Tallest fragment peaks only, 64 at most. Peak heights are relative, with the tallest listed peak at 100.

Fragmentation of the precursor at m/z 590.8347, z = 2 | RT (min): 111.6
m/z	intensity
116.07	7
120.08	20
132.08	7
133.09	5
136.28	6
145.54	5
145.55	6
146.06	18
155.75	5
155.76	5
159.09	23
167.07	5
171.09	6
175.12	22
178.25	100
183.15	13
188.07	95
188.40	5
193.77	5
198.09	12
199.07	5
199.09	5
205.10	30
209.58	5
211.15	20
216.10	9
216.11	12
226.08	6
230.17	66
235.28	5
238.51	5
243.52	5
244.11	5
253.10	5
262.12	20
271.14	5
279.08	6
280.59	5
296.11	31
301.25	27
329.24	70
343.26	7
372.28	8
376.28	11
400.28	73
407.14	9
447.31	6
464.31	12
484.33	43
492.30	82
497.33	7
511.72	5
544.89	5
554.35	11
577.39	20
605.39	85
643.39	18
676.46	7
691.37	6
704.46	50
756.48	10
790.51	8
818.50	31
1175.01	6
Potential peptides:
1. [TMT6plex]-VYLVNTGW: 99%
Modifications: a TMT 6/10/11-plex tag on the N-terminus
Formula: C54[13C]4H86N11[15N]O14
Calculated monoisotopic mass: 1179.6491 Da
Precursor mass error: +4.9 ppm
Backbone bonds with an ion: 7 of 7
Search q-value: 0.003
Protein: Phosphoenolpyruvate carboxykinase (ATP) (pckA, B8FZX0)
Protein positions: 407-414
Neutral mass: 1179.655 Da
Order not shown by the fragments: none
Fragment assignments: b3 = 605.39, b2 = 492.30, b1 = 329.24, tag ion = 230.17, b4 = 704.46, b5 = 818.50, y1 = 205.10, a1 = 301.25, imm(W) = 159.09, y2 = 262.12, a3 = 577.39, a2 = 464.31, a5 = 790.51, a4 = 676.46, y2-H2O = 244.11

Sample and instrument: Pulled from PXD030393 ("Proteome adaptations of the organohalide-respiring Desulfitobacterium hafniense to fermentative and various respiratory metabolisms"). The sample was obtained from Desulfitobacterium hafniense DCB-2. The sample: strain: DCB-2; material: cells; extract: OFF-Gel peptide fraction; fraction: 06. The proteins had been digested by trypsin. These are HCD spectra acquired on Orbitrap Fusion Lumos.